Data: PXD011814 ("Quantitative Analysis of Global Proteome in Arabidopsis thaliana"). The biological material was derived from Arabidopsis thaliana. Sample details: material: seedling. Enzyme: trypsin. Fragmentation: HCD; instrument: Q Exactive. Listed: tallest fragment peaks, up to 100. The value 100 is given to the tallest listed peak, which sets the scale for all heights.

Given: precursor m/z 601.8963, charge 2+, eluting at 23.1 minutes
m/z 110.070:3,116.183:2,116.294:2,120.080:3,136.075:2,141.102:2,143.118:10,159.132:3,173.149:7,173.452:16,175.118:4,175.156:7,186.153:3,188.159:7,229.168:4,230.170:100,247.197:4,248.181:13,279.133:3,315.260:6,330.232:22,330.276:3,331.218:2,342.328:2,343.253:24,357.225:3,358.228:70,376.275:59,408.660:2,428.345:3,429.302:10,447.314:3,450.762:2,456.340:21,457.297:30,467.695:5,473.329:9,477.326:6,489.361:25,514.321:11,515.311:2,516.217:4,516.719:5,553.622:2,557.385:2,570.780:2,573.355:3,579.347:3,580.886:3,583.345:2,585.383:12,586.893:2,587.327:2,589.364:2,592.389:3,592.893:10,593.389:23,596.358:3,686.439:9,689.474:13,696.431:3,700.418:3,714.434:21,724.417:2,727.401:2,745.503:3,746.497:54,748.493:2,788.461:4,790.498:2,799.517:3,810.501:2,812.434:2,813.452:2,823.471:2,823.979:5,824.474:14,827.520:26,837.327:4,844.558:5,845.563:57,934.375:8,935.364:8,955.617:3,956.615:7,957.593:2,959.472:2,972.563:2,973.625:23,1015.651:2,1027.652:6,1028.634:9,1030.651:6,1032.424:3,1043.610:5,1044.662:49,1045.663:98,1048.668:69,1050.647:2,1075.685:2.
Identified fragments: 376.28: y1 | 489.36: y2 | 689.47: y4 | 746.50: y5 | 845.56: y6 | 358.23: b1 | 457.30: b2 | 514.32: b3 | 714.43: b5 | 827.52: b6 | 583.35: b4-H2O | 330.23: a1 | 429.30: a2 | 686.44: a5 | 592.89: parent-H2O 2+ | 593.39: parent-NH3 2+ | 230.17: tag ion
Best match: [+229.1629]-QVGSLLK[+229.1629] (0.85)
Molecular formula: C49[13C]8H101N11[15N]2O14; Calculated monoisotopic mass: 1201.7800 Da; Mass error: -1.6 ppm; Explained intensity: 47%; Cleavages seen: 5 of 6; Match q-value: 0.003; Precursor neutral mass: 1201.778 Da; Order taken from the database: S4-L5